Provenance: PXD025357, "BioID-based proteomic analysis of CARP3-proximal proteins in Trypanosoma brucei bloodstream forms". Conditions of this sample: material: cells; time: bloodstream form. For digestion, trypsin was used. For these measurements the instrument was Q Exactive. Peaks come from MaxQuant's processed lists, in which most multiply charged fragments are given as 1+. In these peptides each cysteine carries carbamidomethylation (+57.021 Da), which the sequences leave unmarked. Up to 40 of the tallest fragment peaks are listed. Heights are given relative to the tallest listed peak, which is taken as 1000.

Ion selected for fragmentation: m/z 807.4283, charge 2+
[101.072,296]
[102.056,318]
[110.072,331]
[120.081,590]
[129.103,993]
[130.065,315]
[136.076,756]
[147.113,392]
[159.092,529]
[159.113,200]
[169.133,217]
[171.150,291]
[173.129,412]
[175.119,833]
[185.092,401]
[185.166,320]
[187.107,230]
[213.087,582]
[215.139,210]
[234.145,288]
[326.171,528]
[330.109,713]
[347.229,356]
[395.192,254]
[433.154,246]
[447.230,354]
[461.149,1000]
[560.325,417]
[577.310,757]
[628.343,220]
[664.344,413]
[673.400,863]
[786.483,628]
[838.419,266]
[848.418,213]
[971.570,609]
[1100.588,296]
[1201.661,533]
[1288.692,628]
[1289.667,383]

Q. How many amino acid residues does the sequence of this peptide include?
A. 15 amino acid residues.

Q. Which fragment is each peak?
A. y(1) 175.12; y(4) 447.23; y(6) 673.40; y(7) 786.48; y(9) 971.57; y(11) 1201.66; y(12) 1288.69; b(2) 213.09; b(3) 326.17; b(4)-18 395.19; a(2) 185.09; E immonium 102.06

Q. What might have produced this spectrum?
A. DPLSTENAIILSNAR (prob. 99%)

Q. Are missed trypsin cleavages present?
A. None.

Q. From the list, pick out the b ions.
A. b2 and b3.

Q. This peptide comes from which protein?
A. Dynein heavy chain, putative (Tb11.01.0390, Q384K3), residues 3100 to 3114.

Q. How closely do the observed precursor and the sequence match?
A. The computed m/z is 807.4283; the error is therefore 0.0 ppm.